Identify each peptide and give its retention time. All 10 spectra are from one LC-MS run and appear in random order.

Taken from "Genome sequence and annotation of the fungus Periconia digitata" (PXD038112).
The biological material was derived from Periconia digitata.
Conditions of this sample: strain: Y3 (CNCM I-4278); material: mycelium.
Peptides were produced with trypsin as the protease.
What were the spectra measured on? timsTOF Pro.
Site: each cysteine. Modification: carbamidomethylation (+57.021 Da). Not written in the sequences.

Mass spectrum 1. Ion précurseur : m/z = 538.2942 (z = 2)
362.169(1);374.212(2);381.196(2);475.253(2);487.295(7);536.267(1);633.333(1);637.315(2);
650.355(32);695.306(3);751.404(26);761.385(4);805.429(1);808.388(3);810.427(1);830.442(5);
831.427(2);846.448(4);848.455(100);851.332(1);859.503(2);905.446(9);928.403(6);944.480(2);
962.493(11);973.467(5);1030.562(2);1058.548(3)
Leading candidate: INPTYLAQR (99%)
Interpreted peaks: 362.17: PTY internal, 374.21: y3, 475.25: PTYL internal, 487.30: y4, 633.33: y5-NH3, 650.36: y5, 751.40: y6, 830.44: y7-H2O, 831.43: y7-NH3, 848.46: y7, 944.48: y8-H2O, 962.49: y8
Eluted at 17.5 min

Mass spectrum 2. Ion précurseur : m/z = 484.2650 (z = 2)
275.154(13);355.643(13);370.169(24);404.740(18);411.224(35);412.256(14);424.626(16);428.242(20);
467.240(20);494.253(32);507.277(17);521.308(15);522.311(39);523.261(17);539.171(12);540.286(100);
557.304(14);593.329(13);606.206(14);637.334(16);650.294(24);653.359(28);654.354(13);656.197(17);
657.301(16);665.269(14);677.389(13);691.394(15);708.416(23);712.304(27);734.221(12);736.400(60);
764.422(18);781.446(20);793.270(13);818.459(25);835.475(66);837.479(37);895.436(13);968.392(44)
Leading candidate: WKPQPVVN (99%)
Interpreted peaks: 411.22: y4-NH3, 428.24: y4, 523.26: b4-NH3, 540.29: b4, 637.33: b5, 653.36: y6, 736.40: b6, 764.42: y7-NH3, 781.45: y7, 818.46: b7-NH3, 835.48: b7
Eluted at 16.0 min

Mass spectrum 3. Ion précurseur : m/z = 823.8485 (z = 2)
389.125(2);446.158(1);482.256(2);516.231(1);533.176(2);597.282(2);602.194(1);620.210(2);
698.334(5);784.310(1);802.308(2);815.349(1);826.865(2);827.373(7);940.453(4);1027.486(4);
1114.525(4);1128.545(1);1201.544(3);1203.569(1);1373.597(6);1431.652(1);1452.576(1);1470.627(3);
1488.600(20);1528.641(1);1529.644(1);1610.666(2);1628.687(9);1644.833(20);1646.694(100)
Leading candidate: SADN(deam)GSSSLETDFTSK (99%)
Interpreted peaks: 389.13: b4, 482.26: y4, 533.18: b6, 597.28: y5, 602.19: b7-H2O, 620.21: b7, 698.33: y6, 802.31: b9-H2O, 827.37: y7, 940.45: y8, 1027.49: y9, 1114.53: y10, 1201.54: y11, 1373.60: y13, 1470.63: y14-H2O, 1488.60: y14, 1646.69: parent
Eluted at 23.2 min

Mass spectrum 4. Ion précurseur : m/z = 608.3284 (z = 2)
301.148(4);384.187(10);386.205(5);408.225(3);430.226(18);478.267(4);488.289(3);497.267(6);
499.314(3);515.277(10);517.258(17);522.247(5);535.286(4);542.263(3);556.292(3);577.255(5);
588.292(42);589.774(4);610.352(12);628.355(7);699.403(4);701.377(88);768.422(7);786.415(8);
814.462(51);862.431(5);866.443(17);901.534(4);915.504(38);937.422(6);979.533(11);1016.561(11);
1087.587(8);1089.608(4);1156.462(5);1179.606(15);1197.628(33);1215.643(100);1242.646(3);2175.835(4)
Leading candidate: GAATTLIASPEGK (99%)
Interpreted peaks: 301.15: b4, 384.19: b5-H2O, 430.23: y4, 497.27: b6-H2O, 515.28: b6, 517.26: y5, 535.29: y11-H2O++, 588.29: y6, 610.35: b7-H2O, 628.36: b7, 699.40: b8, 701.38: y7, 768.42: b9-H2O, 786.42: b9, 814.46: y8, 915.50: y9, 1016.56: y10, 1087.59: y11, 1215.64: parent
Eluted at 18.3 min

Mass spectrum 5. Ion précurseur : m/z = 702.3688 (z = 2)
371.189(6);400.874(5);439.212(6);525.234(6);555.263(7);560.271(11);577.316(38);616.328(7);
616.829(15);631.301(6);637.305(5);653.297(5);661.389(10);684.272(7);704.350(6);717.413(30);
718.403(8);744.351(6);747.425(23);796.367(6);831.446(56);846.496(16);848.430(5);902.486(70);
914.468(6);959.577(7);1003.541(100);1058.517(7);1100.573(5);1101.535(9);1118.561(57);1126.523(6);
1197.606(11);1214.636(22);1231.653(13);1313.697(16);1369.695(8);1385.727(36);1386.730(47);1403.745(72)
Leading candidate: ATLDTANGELASLK (99%)
Interpreted peaks: 371.19: GELA internal, 616.33: y12++, 717.41: y7, 744.35: b8, 831.45: y8, 902.49: y9, 1003.54: y10, 1101.54: y11-NH3, 1118.56: y11, 1126.52: b12-H2O, 1214.64: y12-NH3, 1231.65: y12
Eluted at 26.0 min

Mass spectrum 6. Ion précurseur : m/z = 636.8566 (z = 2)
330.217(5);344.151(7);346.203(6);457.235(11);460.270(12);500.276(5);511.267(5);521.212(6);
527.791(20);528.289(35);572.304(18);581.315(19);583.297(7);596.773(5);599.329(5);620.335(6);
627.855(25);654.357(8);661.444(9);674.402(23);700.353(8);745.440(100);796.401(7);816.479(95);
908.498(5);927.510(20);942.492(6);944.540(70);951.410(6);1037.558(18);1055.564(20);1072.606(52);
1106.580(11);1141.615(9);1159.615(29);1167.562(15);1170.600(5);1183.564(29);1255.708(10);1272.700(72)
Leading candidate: LSQQAATIEALK (99%)
Interpreted peaks: 344.15: SQQ internal, 457.24: b4, 460.27: y4, 527.79: y10-H2O++, 528.29: y10-NH3++, 581.32: b6-H2O, 627.86: parent-H2O++, 674.40: y6, 700.35: b7, 745.44: y7, 796.40: b8-NH3, 816.48: y8, 927.51: y9-NH3, 942.49: b9, 944.54: y9, 1055.56: y10-NH3, 1072.61: y10, 1141.62: y11-H2O, 1159.62: y11, 1272.70: parent
Eluted at 21.0 min

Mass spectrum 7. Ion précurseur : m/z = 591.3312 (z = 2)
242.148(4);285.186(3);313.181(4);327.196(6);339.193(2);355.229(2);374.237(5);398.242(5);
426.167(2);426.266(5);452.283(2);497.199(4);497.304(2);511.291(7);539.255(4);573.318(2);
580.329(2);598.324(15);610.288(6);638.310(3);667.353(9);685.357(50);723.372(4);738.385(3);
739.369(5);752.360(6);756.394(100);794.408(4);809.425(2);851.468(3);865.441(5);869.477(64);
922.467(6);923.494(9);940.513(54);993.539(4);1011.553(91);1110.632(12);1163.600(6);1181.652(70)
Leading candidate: AVAALASSHNLK (99%)
Interpreted peaks: 242.15: b3, 313.18: b4, 355.23: VAAL internal, 374.24: y3, 426.17: SSHN internal, 426.27: b5, 497.30: b6, 511.29: y4, 598.32: y5, 667.35: y6-H2O, 685.36: y6, 738.39: y7-H2O, 739.37: y7-NH3, 756.39: y7, 851.47: y8-H2O, 869.48: y8, 922.47: b10, 923.49: y9-NH3, 940.51: y9, 993.54: y10-H2O, 1011.55: y10, 1181.65: parent
Eluted at 11.1 min

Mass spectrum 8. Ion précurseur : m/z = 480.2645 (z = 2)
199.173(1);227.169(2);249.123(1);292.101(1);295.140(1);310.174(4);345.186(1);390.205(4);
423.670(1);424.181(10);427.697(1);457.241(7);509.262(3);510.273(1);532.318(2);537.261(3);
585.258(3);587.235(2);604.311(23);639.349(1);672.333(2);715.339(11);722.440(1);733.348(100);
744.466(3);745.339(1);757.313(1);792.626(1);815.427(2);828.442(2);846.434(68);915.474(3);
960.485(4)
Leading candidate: LLEFFYK (99%)
Interpreted peaks: 295.14: FF internal, 310.17: y2, 424.18: EFF internal, 457.24: y3, 604.31: y4, 715.34: y5-H2O, 733.35: y5, 846.43: y6
Eluted at 34.0 min

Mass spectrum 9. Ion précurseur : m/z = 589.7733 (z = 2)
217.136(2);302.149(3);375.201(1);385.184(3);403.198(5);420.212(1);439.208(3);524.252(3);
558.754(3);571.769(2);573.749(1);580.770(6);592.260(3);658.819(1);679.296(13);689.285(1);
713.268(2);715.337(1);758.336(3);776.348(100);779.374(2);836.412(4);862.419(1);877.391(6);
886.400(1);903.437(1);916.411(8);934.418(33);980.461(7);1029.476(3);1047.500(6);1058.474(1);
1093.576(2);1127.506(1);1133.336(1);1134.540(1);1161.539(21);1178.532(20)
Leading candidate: MLGTPSGDSASR (99%)
Interpreted peaks: 217.14: a2, 302.15: b3, 375.20: a4, 385.18: b4-H2O, 403.20: b4, 420.21: y4, 439.21: y9++, 524.25: y11++, 580.77: parent-H2O++, 592.26: y6, 679.30: y7, 758.34: y8-H2O, 776.35: y8, 877.39: y9, 916.41: y10-H2O, 934.42: y10, 1029.48: y11-H2O, 1047.50: y11, 1178.53: parent
Eluted at 11.7 min

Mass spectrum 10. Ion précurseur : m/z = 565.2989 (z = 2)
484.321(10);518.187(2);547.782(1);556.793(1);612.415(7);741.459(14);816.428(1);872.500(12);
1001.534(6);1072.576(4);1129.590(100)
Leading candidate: GAEMEKPVIR (99%)
Interpreted peaks: 484.32: y4, 518.19: b5, 556.79: parent-NH3++, 612.42: y5, 741.46: y6, 872.50: y7, 1001.53: y8, 1072.58: y9, 1129.59: parent
Eluted at 11.0 min